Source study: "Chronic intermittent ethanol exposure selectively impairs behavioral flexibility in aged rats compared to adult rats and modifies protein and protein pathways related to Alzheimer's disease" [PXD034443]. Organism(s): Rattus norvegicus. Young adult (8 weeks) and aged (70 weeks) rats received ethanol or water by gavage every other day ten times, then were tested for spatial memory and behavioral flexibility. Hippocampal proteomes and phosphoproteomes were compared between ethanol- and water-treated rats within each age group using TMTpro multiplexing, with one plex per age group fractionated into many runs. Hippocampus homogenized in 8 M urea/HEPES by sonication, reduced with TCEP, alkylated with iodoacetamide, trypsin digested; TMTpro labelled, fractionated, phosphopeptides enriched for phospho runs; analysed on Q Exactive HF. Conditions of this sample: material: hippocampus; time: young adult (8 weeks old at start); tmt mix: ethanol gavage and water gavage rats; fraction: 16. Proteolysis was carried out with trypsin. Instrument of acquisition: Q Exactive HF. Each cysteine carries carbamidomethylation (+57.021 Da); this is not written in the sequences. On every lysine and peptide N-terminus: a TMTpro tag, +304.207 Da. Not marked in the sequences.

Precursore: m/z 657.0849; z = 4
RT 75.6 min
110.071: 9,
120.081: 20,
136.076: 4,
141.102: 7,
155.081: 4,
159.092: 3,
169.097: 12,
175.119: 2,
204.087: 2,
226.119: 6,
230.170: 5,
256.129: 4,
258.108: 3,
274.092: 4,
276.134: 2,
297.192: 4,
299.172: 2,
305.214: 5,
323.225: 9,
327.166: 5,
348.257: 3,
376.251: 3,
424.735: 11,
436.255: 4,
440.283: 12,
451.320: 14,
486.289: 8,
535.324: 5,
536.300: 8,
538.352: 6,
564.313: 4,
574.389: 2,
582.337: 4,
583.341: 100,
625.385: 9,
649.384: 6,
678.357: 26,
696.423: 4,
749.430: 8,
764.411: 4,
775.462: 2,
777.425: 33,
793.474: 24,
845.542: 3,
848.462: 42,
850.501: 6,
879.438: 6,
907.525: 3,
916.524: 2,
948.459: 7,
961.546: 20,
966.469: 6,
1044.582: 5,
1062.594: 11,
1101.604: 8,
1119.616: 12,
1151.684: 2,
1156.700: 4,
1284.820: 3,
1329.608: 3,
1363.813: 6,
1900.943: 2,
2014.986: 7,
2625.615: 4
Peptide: SGSIDDSFTDFQEVPASSK, secure
Formula: C102[13C]14H179N23[15N]4O41
Calculated monoisotopic mass: 2624.3103 Da
Precursor mass error: +0.1 ppm
Matched intensity: 22%
Cleavages seen: 11 of 18
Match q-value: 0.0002
From protein: Synergin gamma (Synrg, Q9JKC9)
Position in protein: 565-583
Protein's organism: Rattus norvegicus
Measured neutral mass: 2624.310 Da
Order not shown by the fragments: S1-S3, F8-D10, F11-V14
Identified fragments:
| m/z | ion |
|---|---|
| 451.320 | y1 |
| 538.352 | y2 |
| 625.385 | y3 |
| 696.423 | y4 |
| 793.474 | y5 |
| 536.300 | b3 |
| 649.384 | b4 |
| 764.411 | b5 |
| 879.438 | b6 |
| 966.469 | b7 |
| 1329.608 | b10 |
| 775.462 | y5-H2O |
| 948.459 | b7-H2O |
| 256.129 | int(PAS) |
| 120.081 | Imm-F |
| 305.214 | tag ion |